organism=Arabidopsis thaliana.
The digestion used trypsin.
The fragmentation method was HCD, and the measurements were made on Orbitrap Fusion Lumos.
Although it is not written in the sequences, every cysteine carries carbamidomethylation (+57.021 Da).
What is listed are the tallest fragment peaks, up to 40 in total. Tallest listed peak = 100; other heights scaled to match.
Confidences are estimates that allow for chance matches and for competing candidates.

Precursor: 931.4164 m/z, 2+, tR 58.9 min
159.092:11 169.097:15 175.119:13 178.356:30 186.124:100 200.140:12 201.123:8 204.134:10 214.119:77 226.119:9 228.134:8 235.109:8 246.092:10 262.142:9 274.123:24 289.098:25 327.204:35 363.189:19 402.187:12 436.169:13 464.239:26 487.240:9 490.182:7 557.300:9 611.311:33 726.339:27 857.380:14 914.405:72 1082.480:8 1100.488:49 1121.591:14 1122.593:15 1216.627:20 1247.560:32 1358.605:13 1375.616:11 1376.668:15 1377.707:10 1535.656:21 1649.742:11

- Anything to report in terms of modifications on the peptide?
  Modifications to report: none.

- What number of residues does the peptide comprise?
  It has 15 residues.

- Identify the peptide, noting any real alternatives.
  NVLCQFWGMDFTTDK
Confidence in the match: near certain

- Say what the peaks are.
  159.09: immonium W
186.12: a2
214.12: b2
262.14: y2
274.12: int(LC)
289.10: int(CQ)
327.20: b3
363.19: y3
402.19: int(LCQ)
436.17: int(CQF)
464.24: y4
487.24: b4
490.18: int(WGMD)
611.31: y5
726.34: y6
857.38: y7
914.41: y8
1082.48: y9-H2O
1100.49: y9
1247.56: y10
1358.61: y11-NH3
1375.62: y11
1535.66: y12

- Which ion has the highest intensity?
  m/z 186.124 is identified as a2, representing the first 2 residues (NV), charge 1+, minus CO.

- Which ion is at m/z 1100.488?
  The ion observed at m/z 1100.488 is y9. It represents the last 9 residues (WGMDFTTDK), charge 1+.

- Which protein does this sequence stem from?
  Small ribosomal subunit protein eS1z (RPS3AA, Q9CAV0), residues 95 to 109.